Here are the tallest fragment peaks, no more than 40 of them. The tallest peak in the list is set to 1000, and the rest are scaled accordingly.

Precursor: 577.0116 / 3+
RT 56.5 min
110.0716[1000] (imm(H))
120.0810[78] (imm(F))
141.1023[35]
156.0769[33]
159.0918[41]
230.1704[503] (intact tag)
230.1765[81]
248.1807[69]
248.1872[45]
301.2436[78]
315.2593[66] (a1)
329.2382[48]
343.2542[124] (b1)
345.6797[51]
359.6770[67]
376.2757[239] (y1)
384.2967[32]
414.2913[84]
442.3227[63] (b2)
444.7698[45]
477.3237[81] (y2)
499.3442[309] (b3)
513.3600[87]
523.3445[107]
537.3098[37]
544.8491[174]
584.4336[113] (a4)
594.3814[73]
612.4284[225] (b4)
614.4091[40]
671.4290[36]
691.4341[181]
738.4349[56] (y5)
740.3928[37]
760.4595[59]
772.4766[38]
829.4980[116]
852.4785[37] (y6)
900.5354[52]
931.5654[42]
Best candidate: [TMT6plex]-LVGIHQNGGFTK[TMT6plex] 0.99
Mods: a TMT 6/10/11-plex tag on the N-terminus and a TMT 6/10/11-plex tag on K12
Molecular formula: C73[13C]8H131N19[15N]2O20
Error: +2.4 ppm
Share of listed intensity explained: 62%
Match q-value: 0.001
Protein's organism: Homo sapiens
Precursor neutral mass: 1728.013 Da
Stretches of unproven order: H5-Q6, G8-F10

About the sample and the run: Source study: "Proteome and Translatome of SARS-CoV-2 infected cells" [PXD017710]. In terms of species, the sample is from Homo sapiens. Sample details: run type: fraction series; material: cells; fraction: 8. Digestion protease: trypsin. Instrument: Q Exactive HF (fragmentation by HCD).